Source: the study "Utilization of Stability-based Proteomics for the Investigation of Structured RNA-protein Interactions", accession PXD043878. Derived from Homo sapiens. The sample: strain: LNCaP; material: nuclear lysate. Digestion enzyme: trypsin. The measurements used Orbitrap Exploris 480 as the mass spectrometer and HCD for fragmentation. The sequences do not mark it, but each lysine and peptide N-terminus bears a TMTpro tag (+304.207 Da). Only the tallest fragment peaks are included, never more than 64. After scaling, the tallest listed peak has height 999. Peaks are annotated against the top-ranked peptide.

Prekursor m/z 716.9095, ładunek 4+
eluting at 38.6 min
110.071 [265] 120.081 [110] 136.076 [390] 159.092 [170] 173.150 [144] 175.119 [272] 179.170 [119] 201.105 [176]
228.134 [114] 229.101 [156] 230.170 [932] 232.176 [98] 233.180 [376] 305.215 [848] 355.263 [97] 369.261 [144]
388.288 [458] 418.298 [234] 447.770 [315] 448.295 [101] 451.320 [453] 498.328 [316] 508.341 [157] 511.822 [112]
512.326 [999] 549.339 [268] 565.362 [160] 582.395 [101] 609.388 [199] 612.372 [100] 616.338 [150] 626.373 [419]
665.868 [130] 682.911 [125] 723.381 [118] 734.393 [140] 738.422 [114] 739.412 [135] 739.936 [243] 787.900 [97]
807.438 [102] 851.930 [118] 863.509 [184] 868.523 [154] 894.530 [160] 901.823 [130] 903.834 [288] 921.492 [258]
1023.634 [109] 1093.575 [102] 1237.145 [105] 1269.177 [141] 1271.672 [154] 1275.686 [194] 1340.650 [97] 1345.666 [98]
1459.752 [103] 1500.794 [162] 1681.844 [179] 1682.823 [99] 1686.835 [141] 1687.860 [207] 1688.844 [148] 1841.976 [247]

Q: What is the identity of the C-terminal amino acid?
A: Lysine, symbol K.

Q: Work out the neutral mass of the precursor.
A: It is 2863.609 Da, since (m/z − 1.00728) × 4 gives that value.

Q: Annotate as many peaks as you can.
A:
451.320	y1 +K
508.341	y2 +G
609.388	y3 +T
738.422	y4 +E
894.530	y5 +R
447.770	y5^2
1500.794	y10
807.438	y11^2 +I
1841.976	y13 +PM
921.492	y13^2
369.261	b1^2 +K
448.295	b3^2 +TG
1023.634	b4 +Q
512.326	b4^2
626.373	b6^2 +PM
682.911	b7^2 +I
739.936	b8^2 +N
1093.575	y7-NH3
136.076	immonium Y
305.215	tag ion

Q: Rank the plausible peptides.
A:
1) KTGQPMINLYTDRETGK - 99%